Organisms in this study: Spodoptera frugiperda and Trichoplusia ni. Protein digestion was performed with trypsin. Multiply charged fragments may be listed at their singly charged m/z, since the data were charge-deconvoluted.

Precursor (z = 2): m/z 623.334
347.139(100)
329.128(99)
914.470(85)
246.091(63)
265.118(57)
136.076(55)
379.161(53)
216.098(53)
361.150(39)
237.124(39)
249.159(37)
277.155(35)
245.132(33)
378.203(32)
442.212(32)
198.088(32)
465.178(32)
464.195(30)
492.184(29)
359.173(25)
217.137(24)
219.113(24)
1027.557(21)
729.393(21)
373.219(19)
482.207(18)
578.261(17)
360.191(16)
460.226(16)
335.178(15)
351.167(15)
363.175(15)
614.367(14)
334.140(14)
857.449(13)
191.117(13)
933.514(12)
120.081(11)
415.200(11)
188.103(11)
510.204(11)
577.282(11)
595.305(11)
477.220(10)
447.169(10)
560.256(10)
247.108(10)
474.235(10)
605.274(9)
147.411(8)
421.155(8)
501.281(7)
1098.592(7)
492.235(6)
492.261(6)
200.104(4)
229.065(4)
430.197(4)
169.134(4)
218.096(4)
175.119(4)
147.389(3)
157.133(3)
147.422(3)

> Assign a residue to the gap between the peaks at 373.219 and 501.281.
The difference is 128.062, which corresponds to glutamine (Q), residue mass 128.059.

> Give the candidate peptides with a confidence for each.
FAIGQDIQPTR (99%)

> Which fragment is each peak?
y_8 914.47
b_2 219.11
y_9 1027.56
y_6 729.39
y_3 373.22
y_5 614.37
y_7 857.45
a_2 191.12
imm(F) 120.08
y_4 501.28
y_10 1098.59
y_1 175.12